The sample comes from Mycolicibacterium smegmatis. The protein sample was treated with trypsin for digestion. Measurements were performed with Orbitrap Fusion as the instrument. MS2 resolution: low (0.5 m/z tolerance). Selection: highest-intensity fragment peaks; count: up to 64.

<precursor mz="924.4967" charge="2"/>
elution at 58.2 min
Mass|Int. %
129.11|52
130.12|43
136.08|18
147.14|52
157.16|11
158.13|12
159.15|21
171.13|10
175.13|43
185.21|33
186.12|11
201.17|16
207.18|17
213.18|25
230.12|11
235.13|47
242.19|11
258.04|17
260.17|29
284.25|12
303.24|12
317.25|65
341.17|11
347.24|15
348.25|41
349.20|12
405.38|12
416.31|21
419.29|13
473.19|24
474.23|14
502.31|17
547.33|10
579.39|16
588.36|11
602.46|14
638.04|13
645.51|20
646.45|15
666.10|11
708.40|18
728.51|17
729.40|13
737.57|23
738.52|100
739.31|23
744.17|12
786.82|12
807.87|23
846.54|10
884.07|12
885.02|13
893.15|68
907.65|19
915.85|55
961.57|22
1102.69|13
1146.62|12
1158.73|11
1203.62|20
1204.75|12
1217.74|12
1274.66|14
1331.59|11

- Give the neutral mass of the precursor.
  The expression (m/z − 1.00728) × 2 evaluates to 1846.979 Da.

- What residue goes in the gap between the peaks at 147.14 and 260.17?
  The gap amounts to 113.03; the matching residue is leucine or isoleucine (L/I) at residue mass 113.08.

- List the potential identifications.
  YALVAGDRDIEAGTVGLK 0.98

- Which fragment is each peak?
  y3 (317.25) | parent-18^2 (915.85) | y1-18 (129.11) | y1 (147.14) | b2 (235.13) | b3 (348.25) | y2 (260.17) | b9 (961.57) | y4 (416.31) | b11 (1203.62) | y7 (645.51) | a2 (207.18) | b11^2 (602.46) | b12 (1274.66) | a4 (419.29) | b11+i (1204.75) | y13^2 (666.10) | b13 (1331.59) | y11 (1158.73) | y2-18 (242.19) | b8 (846.54) | a6 (547.33)

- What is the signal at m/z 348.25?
  m/z: 348.25 | Ion: b3 | Description: the first 3 residues (YAL), charge 1+

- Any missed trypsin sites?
  1 left uncut: after R8.